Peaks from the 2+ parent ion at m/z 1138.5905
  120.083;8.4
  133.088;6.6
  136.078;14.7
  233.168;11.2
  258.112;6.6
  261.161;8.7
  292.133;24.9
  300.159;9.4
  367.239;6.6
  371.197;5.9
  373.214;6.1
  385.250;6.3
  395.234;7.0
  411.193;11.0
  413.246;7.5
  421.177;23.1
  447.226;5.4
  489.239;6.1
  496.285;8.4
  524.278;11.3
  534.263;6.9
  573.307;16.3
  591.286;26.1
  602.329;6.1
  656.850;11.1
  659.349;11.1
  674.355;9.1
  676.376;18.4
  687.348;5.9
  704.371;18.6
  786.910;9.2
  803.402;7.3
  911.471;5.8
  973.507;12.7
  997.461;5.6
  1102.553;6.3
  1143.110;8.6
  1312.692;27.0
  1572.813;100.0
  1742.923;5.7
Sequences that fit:
  YQELGIPYPLEGIETPATER - 99%
PTMs: none
Explained intensity: 73%
Cleavages seen: 11 of 19
Residues the ladder does not order: Y1-Q2, P7-Y8, P9-L10, G12-I13, P16-R20
Assignments: 136.078 immonium Y, 258.112 int QE, 292.133 b2, 300.159 int ELG, 371.197 int QEL, 413.246 int ELGI, 421.177 b3, 534.263 b4, 573.307 y5, 591.286 b5, 656.850 y12(2+), 674.355 y6, 676.376 a6, 687.348 b6-17, 704.371 b6, 786.910 y14(2+), 803.402 y7, 973.507 y9, 1102.553 y10, 1312.692 y12, 1572.813 y14, 1742.923 y16

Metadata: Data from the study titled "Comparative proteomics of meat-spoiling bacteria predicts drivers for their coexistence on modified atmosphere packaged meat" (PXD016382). The sample: material: bacterial cells; medium: meat simulation medium; time: exponential growth phase. Protease used: trypsin. Instrument and fragmentation method: Q Exactive HF-X, HCD.